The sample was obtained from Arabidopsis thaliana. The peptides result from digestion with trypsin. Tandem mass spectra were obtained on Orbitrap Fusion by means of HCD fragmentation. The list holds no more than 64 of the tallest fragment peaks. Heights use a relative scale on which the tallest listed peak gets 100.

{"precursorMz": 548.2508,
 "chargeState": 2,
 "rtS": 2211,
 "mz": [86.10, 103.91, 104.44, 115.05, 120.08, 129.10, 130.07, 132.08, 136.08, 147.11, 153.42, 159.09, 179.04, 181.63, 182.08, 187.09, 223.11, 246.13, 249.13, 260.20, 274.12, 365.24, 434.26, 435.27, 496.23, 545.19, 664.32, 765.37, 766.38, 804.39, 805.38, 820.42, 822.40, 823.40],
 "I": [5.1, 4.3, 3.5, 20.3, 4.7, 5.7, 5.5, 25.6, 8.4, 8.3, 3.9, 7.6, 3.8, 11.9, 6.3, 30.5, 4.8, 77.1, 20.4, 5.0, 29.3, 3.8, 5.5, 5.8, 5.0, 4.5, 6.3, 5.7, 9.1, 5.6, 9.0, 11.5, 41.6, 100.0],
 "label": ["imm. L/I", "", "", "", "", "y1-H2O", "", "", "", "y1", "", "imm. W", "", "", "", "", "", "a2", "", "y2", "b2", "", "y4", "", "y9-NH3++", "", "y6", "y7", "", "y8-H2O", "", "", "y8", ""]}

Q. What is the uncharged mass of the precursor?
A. Neutral mass = 2 × (m/z − 1.00728) = 1094.487 Da.

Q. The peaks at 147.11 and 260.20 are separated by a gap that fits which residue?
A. Subtraction gives 113.09, which matches the residue mass of leucine or isoleucine (L/I) (113.08).

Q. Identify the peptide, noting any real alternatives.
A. SWGTDDSSLK
Confidence: almost certain